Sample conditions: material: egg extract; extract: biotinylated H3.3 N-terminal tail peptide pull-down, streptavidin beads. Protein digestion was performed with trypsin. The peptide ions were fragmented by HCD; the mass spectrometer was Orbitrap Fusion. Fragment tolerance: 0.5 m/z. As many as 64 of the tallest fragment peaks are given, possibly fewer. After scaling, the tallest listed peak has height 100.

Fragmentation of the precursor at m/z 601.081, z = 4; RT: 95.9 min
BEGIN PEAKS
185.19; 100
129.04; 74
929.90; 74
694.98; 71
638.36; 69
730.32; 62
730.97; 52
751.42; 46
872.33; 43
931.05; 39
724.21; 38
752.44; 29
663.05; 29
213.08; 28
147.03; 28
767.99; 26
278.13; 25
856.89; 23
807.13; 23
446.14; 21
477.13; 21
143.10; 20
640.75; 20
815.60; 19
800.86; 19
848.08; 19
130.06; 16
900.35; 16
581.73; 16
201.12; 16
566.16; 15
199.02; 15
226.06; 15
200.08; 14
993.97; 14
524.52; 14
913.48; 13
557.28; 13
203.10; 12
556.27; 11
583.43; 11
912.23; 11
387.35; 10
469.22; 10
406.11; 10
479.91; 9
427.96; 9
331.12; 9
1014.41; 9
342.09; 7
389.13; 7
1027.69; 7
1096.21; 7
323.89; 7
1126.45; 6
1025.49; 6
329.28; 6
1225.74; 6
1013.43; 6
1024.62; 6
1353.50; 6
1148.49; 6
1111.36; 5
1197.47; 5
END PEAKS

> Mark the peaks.
147.03: y1 +K
278.13: y2 +M
406.11: y3 +Q
477.13: y4 +A
446.14: y8 2+
524.52: y9 2+ +R
581.73: y10 2+ +D
638.36: y11 2+ +L
694.98: y12 2+ +L
751.42: y13 2+ +L
872.33: y15 2+ +LE
929.90: y16 2+ +D
993.97: y17 2+ +K
663.05: y17 3+
730.32: y19 3+ +SD
213.08: b2 +VI
900.35: b8
1013.43: b9 +L
1126.45: b10 +L
856.89: b15 2+
913.48: b16 2+ +L
129.04: y1-H2O
389.13: y3-NH3
848.08: b15-H2O 2+
185.19: a2

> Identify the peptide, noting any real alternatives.
VISDKDLELLLDRSDLVAQMK (confidence 99%)

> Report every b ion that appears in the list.
b2, b8, b9, b10, b15 and b16.